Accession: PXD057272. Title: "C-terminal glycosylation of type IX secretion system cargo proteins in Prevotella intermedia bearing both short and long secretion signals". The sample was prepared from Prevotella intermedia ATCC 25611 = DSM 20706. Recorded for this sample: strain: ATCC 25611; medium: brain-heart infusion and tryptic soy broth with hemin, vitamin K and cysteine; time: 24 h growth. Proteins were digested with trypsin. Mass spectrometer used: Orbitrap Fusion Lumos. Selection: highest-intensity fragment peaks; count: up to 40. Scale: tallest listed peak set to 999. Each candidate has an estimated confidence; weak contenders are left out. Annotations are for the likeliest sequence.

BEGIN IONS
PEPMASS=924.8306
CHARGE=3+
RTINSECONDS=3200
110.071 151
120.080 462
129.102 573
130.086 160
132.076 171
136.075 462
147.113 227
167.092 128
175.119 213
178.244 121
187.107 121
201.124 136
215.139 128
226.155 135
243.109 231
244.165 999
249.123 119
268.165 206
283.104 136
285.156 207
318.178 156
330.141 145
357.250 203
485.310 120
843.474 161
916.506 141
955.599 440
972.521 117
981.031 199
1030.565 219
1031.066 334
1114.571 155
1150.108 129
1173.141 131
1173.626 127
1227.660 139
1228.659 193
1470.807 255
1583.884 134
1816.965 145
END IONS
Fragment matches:
147.113: y1 +K
244.165: y2 +P
357.250: y3 +L
485.310: y4 +Q
955.599: y8
1470.807: y12
1583.884: y13 +L
916.506: y15 2+ +FT
981.031: y16 2+ +E
1030.565: y17 2+ +V
187.107: b2 +VS
129.102: y1-H2O
130.086: y1-NH3
226.155: y2-H2O
972.521: y16-NH3 2+
1227.660: y21-H2O 2+
215.139: internal TL
243.109: internal NQ
249.123: internal FT
285.156: internal GNL
330.141: internal SNQ
110.071: imm(H)
120.080: imm(F)
136.075: imm(Y)
1031.066: y17 2+ isotope
Sequences that fit:
1) VSNQGNLVEFTLGYTH[+57.0215]PIFLQLPK	0.35
2) none of these	0.65
Precursor neutral mass: 2771.470 Da